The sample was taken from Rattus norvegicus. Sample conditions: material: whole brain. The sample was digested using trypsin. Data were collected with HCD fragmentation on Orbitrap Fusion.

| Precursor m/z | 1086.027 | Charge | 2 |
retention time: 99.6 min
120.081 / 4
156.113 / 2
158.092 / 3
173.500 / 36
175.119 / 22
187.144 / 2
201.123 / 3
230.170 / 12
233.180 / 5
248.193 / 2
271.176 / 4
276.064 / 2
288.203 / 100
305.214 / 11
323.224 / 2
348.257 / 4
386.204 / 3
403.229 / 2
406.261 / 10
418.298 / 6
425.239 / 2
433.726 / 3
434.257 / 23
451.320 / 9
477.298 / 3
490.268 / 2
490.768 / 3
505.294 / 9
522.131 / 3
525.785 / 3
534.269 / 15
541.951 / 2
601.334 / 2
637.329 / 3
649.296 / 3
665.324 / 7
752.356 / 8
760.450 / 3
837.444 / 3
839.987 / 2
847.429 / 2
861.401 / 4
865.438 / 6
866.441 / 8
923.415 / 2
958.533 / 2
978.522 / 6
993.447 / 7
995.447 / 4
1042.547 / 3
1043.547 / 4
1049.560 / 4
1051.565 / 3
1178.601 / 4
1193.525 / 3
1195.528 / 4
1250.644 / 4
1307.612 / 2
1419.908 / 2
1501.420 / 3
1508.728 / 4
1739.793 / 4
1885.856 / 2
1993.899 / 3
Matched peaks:
175.119: y1
288.203: y2
403.229: y3
534.269: y4
649.296: y5
993.447: y8
1193.525: y10
434.257: b1
505.294: b2
665.324: b3
752.356: b4
865.438: b5
978.522: b6
1049.560: b7
1178.601: b8
158.092: y1-NH3
271.176: y2-NH3
386.204: y3-NH3
847.429: b5-H2O
406.261: a1
477.298: a2
637.329: a3
837.444: a5
201.123: SI internal
276.064: C[+57.0215]D internal
522.131: C[+57.0215]DMD internal
305.214: tag ion
Best hit: [+304.2071]-EAC[+57.0215]SILAEALC[+57.0215]DMDIR (0.99)
Modified residues: a TMTpro tag on the N-terminus, carbamidomethylation on C3 and carbamidomethylation on C11
Theoretical neutral mass: 2170.0393 Da
Intensity explained: 62%
Bonds covered: 13 of 15
Taxon: Rattus norvegicus
Precursor neutral mass: 2170.039 Da